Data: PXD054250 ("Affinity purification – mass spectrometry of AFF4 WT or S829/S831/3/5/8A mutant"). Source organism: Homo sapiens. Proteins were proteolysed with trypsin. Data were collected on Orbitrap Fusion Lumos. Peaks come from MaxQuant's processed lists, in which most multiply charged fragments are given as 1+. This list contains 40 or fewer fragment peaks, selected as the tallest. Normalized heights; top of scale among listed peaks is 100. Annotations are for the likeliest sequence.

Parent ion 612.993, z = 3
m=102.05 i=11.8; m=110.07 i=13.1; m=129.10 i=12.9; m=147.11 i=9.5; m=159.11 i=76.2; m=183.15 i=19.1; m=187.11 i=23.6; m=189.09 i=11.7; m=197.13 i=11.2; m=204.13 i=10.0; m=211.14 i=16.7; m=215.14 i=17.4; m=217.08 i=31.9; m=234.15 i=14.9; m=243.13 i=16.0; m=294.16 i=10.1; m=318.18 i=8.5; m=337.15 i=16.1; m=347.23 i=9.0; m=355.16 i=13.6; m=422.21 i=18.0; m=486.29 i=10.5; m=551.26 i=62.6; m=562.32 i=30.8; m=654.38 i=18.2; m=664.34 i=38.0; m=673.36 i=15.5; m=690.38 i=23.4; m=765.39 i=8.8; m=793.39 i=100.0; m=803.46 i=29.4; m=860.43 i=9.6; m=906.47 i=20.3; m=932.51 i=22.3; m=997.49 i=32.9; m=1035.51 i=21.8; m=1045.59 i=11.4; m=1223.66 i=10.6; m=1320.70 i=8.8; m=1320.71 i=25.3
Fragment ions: 102.05 -> E immonium, 129.10 -> y1-H2O, 147.11 -> y1, 318.18 -> int IFG, 664.34 -> y5, 793.39 -> y6, 860.43 -> y15-H2O^2, 997.49 -> y8, 1320.70 -> b12
Suggested sequence: VVKGDEVIFGEFSWPK
Confidence in the match: very low
Alternatives: ASGVAVSDGVIKVFNDMK (very low)
Measured neutral mass: 1835.957 Da